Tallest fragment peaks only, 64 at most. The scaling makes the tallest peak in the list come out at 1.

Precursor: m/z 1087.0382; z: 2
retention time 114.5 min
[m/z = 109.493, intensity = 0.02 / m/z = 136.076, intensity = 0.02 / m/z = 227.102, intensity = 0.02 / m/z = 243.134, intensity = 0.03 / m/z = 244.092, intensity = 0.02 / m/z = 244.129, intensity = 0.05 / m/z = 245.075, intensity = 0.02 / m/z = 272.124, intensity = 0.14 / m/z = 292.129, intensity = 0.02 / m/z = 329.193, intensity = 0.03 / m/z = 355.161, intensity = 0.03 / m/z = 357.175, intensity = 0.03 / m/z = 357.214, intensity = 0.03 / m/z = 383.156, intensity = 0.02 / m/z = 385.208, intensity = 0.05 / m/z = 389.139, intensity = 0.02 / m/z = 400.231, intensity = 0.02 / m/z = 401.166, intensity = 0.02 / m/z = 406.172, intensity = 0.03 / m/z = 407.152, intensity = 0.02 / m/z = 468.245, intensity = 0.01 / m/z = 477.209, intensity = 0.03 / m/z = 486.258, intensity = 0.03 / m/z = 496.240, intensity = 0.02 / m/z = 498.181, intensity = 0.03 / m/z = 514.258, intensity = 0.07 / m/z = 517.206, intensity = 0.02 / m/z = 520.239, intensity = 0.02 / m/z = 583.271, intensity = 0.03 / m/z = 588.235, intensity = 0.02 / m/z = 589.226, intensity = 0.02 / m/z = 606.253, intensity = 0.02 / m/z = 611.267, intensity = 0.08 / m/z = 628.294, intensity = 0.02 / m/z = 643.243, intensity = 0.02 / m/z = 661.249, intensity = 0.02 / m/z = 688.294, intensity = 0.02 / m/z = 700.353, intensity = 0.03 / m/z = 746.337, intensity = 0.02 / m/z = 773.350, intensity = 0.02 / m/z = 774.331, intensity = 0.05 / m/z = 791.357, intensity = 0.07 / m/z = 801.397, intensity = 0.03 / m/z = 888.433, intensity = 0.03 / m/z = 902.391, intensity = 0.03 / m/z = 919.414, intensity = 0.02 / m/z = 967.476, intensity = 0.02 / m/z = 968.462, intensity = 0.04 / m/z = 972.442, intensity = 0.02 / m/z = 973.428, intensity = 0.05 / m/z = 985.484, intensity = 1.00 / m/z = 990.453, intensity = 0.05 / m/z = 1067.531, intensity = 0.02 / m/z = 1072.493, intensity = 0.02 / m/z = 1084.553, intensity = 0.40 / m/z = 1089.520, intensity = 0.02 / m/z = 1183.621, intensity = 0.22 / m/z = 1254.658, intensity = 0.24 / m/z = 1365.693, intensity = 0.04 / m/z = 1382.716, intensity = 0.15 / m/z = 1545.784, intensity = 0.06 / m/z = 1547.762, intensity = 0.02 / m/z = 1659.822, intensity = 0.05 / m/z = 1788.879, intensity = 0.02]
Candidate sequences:
1) N[Deamidated]GVIENYQAVVPSTWNAGPR (95%)
Theoretical neutral mass: 2172.0600 Da; Matched intensity: 86%; Backbone bonds with an ion: 13 of 19; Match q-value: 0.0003; Order not fixed by the main ion series: N1-V3, E5-N6, W15-N16, G18-R20
Peak labels: y3 +GPR (329.193) | y4 +A (400.231) | y6 +WN (700.353) | y7 +T (801.397) | y8 +S (888.433) | y9 +P (985.484) | y10 +V (1084.553) | y11 +V (1183.621) | y12 +A (1254.658) | y13 +Q (1382.716) | y14 +Y (1545.784) | y16 +EN (1788.879) | b3 +N[Deamidated]GV (272.124) | b4 +I (385.208) | b6 +EN (628.294) | b7 +Y (791.357) | b8 +Q (919.414) | b9 +A (990.453) | b10 +V (1089.520) | y9-18 (967.476) | y9-17 (968.462) | y10-17 (1067.531) | y13-17 (1365.693) | b5-18 (496.240) | b6-17 (611.267) | b7-18 (773.350) | b7-17 (774.331) | b8-17 (902.391) | b9-18 (972.442) | b9-17 (973.428) | b10-17 (1072.493) | a3 (244.129) | a4 (357.214) | internal IE (243.134) | internal EN (244.092) | internal YQ (292.129) | internal IEN (357.175) | internal NYQ (406.172) | internal NYQA (477.209) | internal IENY (520.239) | immonium Y (136.076)

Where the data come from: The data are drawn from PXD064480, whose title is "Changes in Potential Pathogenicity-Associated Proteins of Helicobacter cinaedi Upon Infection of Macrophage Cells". Species: Helicobacter cinaedi CCUG 18818 = ATCC BAA-847. Peptides were produced with trypsin as the protease. The experiment used Q Exactive HF as its mass spectrometer.